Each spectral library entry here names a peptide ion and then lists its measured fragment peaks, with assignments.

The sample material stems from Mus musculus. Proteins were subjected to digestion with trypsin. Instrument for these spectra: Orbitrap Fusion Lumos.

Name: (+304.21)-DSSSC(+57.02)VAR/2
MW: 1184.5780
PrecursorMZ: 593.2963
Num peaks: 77
110.0711 1
112.0867 2 imm. R-17
115.0864 1
116.0703 2
149.0446 2
158.0921 5 y1-17
167.0552 2
175.1186 20 y1
221.0840 4
229.1291 3 y2-17
230.1699 5
232.1110 1
232.1765 1
239.0945 5
246.1558 3 y2
248.0698 2
260.1061 2
281.0510 2
285.0092 17
299.0613 7
303.0193 1
305.2138 3 whole tag
328.1951 2 y3-17
338.1819 4
344.9761 2
345.2240 2 y3
349.1826 1
355.0694 15
366.6770 1
400.9843 1
414.2778 2
418.9948 4
420.2406 5 b1
422.1328 1 int. SSSC(+57.02)
442.2726 7
451.3194 4
505.2535 2 y4
507.2737 2 b2
563.2643 2
575.8302 3
576.2939 1 b3-18
579.3779 3
584.2894 1 p-18^2
639.3988 2
653.3425 1 a4
663.3259 3 b4-18
675.3395 1
679.3175 3 y6
681.3359 5 b4
736.3381 1
748.3391 3 y7-18
750.3572 5
755.3142 1
766.3497 41 y7
813.3715 4 a5
823.3538 2 b5-18
841.3658 7 b5
864.3494 2
881.3765 2
912.4396 2 a6
934.4368 1
938.3975 1
939.4548 1
940.4366 3 b6
954.4141 1
956.4199 3
965.4325 2
982.5838 1
995.4266 2
1008.4277 4
1012.4391 22
1025.4469 24
1030.4637 100
1055.4480 3
1058.4580 4
1124.6541 5
1296.6995 2
Probability: 99%

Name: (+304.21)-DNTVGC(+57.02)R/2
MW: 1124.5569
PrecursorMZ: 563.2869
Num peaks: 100
110.0710 11
112.0867 7 imm. R-17
115.0863 8
116.0703 6
149.0445 5
157.1081 5 y1-18
158.0920 22 y1-17
166.0610 3
167.0550 5
173.1491 3
175.1186 63 y1
190.0639 4
198.0866 3
200.1387 3
201.0325 5
207.0871 5
215.1135 4
216.0975 6
218.0589 10
221.1026 3
225.0976 3
226.1181 3
227.1134 3
230.1696 20
232.1763 4
259.1393 6
265.1224 5
270.1063 5
274.1867 5
276.1659 6
289.0598 15
295.1657 3
305.2140 10 whole tag
315.1653 3 int. NTV
318.1223 12 y2-17
335.1483 7 y2
358.0807 3
360.1879 4
364.1245 6
375.1075 3
375.1439 18 y3-17
376.0918 7
388.2869 3
392.1708 10 y3
393.1181 4
406.2610 7
420.2404 14 b1
434.2562 15
444.1729 3
445.1776 4
448.2503 4
451.3193 13
462.2042 3
463.1895 3
474.2117 8 y4-17
486.1393 6
491.2388 7 y4
506.2882 4 a2
522.3556 20
534.2839 11 b2
535.3035 14
590.3242 11
591.2968 3
591.3270 12
592.2866 7 y5
606.3406 12
607.3403 17 a3
615.3208 5
617.3195 9 b3-18
621.4231 3
635.3303 27 b3
662.3013 8
673.3419 4
677.3771 10
678.3805 12
688.3203 3 y6-18
689.3016 14 y6-17
706.3282 83 y6
706.4038 5 a4
734.3976 8 b4
748.4155 9
791.4194 8 b5
821.3562 5
821.4129 4
832.4557 3
875.4166 3
878.3745 4
878.4343 8
896.3992 7
896.4599 4
951.4131 18
953.4151 22
966.4269 39
967.4958 21
968.4335 31
968.4963 28
969.4372 31
970.4408 100
970.5066 39
971.5045 43
Probability: 99%